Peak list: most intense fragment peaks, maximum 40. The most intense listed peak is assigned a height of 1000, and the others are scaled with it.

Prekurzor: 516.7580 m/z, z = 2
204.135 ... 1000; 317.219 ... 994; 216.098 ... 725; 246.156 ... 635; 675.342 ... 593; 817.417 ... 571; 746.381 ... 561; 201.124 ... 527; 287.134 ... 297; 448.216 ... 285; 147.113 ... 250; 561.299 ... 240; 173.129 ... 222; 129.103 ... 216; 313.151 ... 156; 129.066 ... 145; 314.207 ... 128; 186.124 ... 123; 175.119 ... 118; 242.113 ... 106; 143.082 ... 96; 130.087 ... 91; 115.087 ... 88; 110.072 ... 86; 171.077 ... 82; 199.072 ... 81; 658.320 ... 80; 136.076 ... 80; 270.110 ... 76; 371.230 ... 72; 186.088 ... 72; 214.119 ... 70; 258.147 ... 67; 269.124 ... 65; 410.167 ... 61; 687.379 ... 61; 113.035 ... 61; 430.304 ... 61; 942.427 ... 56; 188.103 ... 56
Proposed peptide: TNAANLSDAR (prob. 0.99)
Modified residues: none
Mass error: +1.8 ppm
Cleavages seen: 7 of 9
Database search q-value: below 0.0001
Taxon: Homo sapiens
Neutral mass: 1031.501 Da
Labelled peaks: 115.087 [internal AA-CO], 143.082 [internal AA], 173.129 [internal LS-CO], 175.119 [y(1)], 186.088 [internal NA], 188.103 [a(2)], 199.072 [b(2)-NH3], 201.124 [internal LS], 216.098 [b(2)], 246.156 [y(2)], 269.124 [b(3)-H2O], 270.110 [b(3)-NH3], 287.134 [b(3)], 448.216 [y(4)], 561.299 [y(5)], 658.320 [y(6)-NH3], 675.342 [y(6)], 746.381 [y(7)], 817.417 [y(8)]

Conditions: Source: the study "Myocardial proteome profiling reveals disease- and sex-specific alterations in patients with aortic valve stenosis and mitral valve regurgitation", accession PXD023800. Sample organism: Homo sapiens. Digest: trypsin. Method used for fragmentation: HCD.